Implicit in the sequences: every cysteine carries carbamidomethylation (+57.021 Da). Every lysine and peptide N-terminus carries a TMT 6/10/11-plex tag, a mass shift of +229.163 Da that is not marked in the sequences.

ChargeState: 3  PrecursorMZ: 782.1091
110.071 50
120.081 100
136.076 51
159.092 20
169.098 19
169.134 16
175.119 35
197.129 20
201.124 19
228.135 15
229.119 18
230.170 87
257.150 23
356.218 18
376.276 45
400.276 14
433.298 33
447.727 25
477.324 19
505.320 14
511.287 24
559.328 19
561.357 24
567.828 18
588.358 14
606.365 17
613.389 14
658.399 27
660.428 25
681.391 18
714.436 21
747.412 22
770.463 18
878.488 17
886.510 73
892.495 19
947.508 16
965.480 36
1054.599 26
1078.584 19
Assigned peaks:
| m/z | ion |
|---|---|
| 376.276 | y1 +K |
| 477.324 | y2 +T |
| 606.365 | y3 +E |
| 892.495 | y6 +TNA |
| 1078.584 | y7 +W |
| 681.391 | y10++ +ALV |
| 559.328 | b3 +ETV |
| 658.399 | b4 +V |
| 886.510 | b6 +LD |
| 1054.599 | b8 +PA |
| 588.358 | y3-H2O |
| 159.092 | immonium W |
| 230.170 | tag ion |
Call: ETVVLDPALVWTNAETK, confident, 99%
Modifications: only the fixed ones | Formula: C101[13C]8H176N22[15N]2O32 | Calculated mass: 2343.3092 Da | Share of listed intensity explained: 36% | Backbone bonds with an ion: 10 of 16 | Protein match: SWI/SNF-related matrix-associated actin-dependent regulator of chromatin subfamily A-like protein 1 (Marcal1, Q9VMX6) | Organism: Drosophila melanogaster | Observed mass: 2343.305 Da | Order taken from the database: E1-V3, L5-D6, L9-V10, T12-A14

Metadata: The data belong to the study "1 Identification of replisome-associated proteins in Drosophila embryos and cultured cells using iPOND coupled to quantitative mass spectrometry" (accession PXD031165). Sampled organism(s): Drosophila melanogaster. Experimental condition: extract: iPOND streptavidin pull-down of EdU-labelled nascent chromatin; multiplexed conditions: EdU pulse and thymidine chase replicates. Digested with trypsin. Frag. method: HCD.